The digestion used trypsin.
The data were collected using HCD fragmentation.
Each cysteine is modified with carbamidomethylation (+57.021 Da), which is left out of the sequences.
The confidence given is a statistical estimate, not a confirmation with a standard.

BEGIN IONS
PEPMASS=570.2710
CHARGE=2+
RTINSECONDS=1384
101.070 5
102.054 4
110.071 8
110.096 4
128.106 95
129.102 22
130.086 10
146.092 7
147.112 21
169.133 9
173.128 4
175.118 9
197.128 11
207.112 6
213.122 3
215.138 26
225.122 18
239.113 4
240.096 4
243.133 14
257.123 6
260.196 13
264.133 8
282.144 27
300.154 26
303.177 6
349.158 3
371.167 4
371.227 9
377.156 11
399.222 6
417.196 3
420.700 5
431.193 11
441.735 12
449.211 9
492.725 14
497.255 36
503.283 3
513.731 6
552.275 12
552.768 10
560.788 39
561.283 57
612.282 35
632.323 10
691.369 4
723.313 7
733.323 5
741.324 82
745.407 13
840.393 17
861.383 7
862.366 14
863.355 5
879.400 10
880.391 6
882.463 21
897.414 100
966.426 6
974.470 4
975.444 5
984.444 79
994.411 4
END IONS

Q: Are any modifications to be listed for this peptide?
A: Yes, list acetylation on the N-terminus.

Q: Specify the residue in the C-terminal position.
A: The residue is arginine (R).

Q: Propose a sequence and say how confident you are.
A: [Acetyl]-LSGVEDGHQR (confidence 0.90)

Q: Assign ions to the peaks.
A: 101.070 -> imm(Q); 102.054 -> imm(E); 110.071 -> imm(H); 128.106 -> a1; 175.118 -> y1; 215.138 -> a2; 225.122 -> b2-18; 243.133 -> b2; 282.144 -> b3-18; 300.154 -> b3; 303.177 -> y2; 371.167 -> y6^2; 371.227 -> a4; 399.222 -> b4; 420.700 -> y7^2; 449.211 -> y8^2; 492.725 -> y9^2; 497.255 -> y4; 612.282 -> y5; 723.313 -> y6-18; 741.324 -> y6; 840.393 -> y7; 879.400 -> y8-18; 880.391 -> y8-17; 897.414 -> y8; 966.426 -> y9-18; 984.444 -> y9

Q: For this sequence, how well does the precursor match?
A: Computed m/z 570.2756, giving -8.1 ppm error.